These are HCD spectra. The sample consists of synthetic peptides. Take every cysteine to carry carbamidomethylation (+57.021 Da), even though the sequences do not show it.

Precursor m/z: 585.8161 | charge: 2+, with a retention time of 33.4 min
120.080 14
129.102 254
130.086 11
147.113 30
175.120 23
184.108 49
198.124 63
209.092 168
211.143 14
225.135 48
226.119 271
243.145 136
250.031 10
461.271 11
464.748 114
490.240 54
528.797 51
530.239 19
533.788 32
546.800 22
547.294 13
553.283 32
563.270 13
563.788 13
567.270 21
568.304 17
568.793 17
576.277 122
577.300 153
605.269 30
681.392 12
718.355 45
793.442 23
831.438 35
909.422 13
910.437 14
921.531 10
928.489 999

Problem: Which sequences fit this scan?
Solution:
1. NKPLLDWER (confidence 99%)

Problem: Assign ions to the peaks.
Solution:
  175.120 y1
  211.143 internal-PL
  225.135 b2-H2O
  226.119 b2-NH3
  243.145 b2
  464.748 y7++
  490.240 y3
  528.797 y8++
  577.300 p-NH3++
  605.269 y4
  681.392 b6
  718.355 y5
  831.438 y6
  928.489 y7

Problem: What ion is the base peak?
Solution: It is y7 at m/z 928.489: the last 7 residues (PLLDWER), charge 1+.